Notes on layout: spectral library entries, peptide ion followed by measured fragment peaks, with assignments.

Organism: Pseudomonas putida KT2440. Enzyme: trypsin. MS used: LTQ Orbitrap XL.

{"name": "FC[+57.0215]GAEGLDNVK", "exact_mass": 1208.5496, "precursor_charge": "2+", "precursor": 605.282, "mzs": [84.08, 86.10, 120.08, 129.10, 147.11, 165.10, 191.12, 218.06, 274.12, 280.11, 289.10, 291.08, 308.11, 360.22, 365.13, 475.25, 531.75, 645.36, 665.85, 756.38, 765.90, 774.40, 845.43, 902.45, 1062.49], "intensities": [139, 50, 999, 269, 110, 939, 50, 25, 139, 115, 80, 143, 296, 58, 129, 86, 86, 240, 102, 22, 48, 166, 84, 896, 52], "ion": ["immonium K-NH3", "immonium L/I", "immonium F", "y1-H2O", "y1", "", "", "int C[+57.0215]G", "", "a2", "int C[+57.0215]GA", "", "b2", "y3", "b3", "y4", "y10²⁺", "y6", "", "y7-H2O", "", "y7", "y8", "y9", "y10"]}
Confidence in the match: almost certain, 99%

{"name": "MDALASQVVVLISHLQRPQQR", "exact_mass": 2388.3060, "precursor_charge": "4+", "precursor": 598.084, "mzs": [185.13, 216.10, 247.07, 272.17, 300.16, 318.11, 450.27, 575.32, 631.86, 674.38, 688.40, 737.93, 745.40, 787.46, 837.00, 944.55, 980.06], "intensities": [150, 103, 413, 92, 47, 318, 94, 173, 295, 100, 394, 745, 160, 999, 480, 184, 266], "ion": ["int AL", "int SQ", "b2", "", "int DAL", "b3", "", "y9²⁺", "y10²⁺", "", "y11²⁺", "y12²⁺", "", "y13²⁺", "y14²⁺", "y16²⁺", ""]}
Confidence in the match: almost certain, 99%

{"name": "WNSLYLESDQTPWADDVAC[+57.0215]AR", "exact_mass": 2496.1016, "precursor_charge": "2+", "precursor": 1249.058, "mzs": [301.13, 370.15, 388.16, 406.19, 477.22, 483.23, 576.29, 691.31, 806.34, 877.38, 1160.51, 1261.56, 1372.59, 1389.61, 1390.64, 1504.65, 1505.62, 1591.68, 1720.72, 1833.80, 1996.87, 1997.85], "intensities": [89, 57, 91, 90, 110, 24, 142, 91, 128, 91, 999, 234, 51, 84, 22, 114, 26, 386, 326, 298, 181, 93], "ion": ["b2", "b3-H2O", "b3", "y3", "y4", "b4-H2O", "y5", "y6", "y7", "y8", "y10", "y11", "y12-NH3", "y12", "", "y13", "", "y14", "y15", "y16", "y17", ""]}
Confidence in the match: almost certain, 99%